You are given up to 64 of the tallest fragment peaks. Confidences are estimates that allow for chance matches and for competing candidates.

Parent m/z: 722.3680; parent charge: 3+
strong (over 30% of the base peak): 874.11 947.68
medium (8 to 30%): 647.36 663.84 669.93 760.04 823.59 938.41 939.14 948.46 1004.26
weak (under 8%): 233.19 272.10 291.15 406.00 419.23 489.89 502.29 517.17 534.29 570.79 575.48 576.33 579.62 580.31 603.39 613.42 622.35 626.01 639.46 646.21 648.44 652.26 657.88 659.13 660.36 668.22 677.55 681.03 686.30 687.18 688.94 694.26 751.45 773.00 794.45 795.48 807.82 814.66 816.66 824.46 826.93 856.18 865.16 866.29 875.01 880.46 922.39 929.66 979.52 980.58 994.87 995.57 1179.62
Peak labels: y3 = 291.15, y5 = 534.29, y6 = 647.36, y7 = 794.45, y8 = 922.39, y9 = 979.52, y11 = 1179.62, y12(2+) = 659.13, y14(2+) = 773.00, y15(2+) = 823.59, y16(2+) = 874.11, y17(2+) = 947.68, y18(2+) = 1004.26, y18(3+) = 669.93, b3 = 272.10, b4 = 419.23, b13(2+) = 686.30, b14(2+) = 760.04, b15(2+) = 816.66, b16(2+) = 880.46, y18-H2O(3+) = 663.84, b6-H2O = 603.39, b17(2+) or y17-H2O(2+) = 938.41, y6 13C = 648.44, y7 13C = 795.48, y9 13C = 980.58
Putative IDs:
1) SAIFTTDLHSLGQFIQDGSK	very high
Explained intensity: 74%
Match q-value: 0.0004
From protein: Glucose-6-phosphate isomerase (pgi, Q600A8)
Position in protein: 295-314
Measured neutral mass: 2164.082 Da
Termini: one end was not made by the enzyme

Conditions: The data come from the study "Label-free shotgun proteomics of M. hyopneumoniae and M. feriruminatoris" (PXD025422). Species in the dataset: Mesomycoplasma hyopneumoniae 232 and Mycoplasma feriruminatoris. Experimental condition: strain: 232; material: cells; medium: Hayflick medium without glucose with 0.5% sodium pyruvate; time: 48 h growth. The digesting enzyme was trypsin. The instrument in this experiment was LTQ Orbitrap Velos; ions were fragmented by CID. Low-resolution MS/MS; allow 0.5 m/z on fragment masses.